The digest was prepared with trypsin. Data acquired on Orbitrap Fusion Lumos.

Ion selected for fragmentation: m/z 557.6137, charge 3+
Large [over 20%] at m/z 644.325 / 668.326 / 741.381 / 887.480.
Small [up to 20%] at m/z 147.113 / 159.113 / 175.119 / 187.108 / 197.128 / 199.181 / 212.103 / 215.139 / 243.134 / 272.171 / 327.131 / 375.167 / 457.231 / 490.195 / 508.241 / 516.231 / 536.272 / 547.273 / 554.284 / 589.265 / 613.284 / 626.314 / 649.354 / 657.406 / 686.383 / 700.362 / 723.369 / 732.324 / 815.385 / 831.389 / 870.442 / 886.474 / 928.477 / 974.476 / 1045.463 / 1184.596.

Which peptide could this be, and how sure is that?
IEVDPNYVPPPSESK - 0.99

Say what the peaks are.
147.113	y1
197.128	VP internal
212.103	PN internal
215.139	a2
243.134	b2
327.131	DPN internal
375.167	PNY internal
457.231	b4
490.195	DPNY internal
508.241	PPPSE internal
536.272	b5-H2O
547.273	y5
554.284	b5
626.314	y6-H2O
644.325	y6
668.326	b6
723.369	y7-H2O
741.381	y7
831.389	b7

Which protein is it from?
Uncharacterized protein (g.21489, A0A1B6GVQ4, Cuerna arida), residues 157 to 171; the same sequence is also encoded elsewhere (other genes: 1).